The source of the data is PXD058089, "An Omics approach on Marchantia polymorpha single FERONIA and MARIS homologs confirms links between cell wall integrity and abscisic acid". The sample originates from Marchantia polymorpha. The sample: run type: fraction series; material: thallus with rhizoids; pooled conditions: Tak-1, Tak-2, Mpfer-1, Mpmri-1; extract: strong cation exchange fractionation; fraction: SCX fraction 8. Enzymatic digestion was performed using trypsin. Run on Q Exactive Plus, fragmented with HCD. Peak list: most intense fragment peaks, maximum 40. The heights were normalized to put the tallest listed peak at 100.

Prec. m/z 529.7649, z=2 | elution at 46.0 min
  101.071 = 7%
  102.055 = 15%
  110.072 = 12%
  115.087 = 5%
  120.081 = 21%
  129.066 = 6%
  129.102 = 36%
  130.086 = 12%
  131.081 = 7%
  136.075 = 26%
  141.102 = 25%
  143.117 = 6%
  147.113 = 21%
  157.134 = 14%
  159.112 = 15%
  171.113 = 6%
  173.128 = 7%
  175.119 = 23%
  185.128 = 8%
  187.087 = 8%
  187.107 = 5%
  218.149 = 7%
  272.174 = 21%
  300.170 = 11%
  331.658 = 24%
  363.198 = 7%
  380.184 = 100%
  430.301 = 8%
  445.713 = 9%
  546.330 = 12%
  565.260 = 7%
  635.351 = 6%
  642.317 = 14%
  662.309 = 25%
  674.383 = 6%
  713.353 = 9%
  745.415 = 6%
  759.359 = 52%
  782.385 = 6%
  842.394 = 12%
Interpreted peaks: 175.12: y1 | 363.20: y3 | 565.26: y5 | 662.31: y6 | 331.66: y6++ | 759.36: y7 | 380.18: y7++ | 300.17: b2 | 272.17: a2
ID: LWPPSDSTR
ID confidence: 0.95
Monoisotopic mass: 1057.5193 Da
Intensity explained: 43%
Precursor neutral mass: 1057.515 Da
Residues the ladder does not order: L1-W2, S5-D6, S7-T8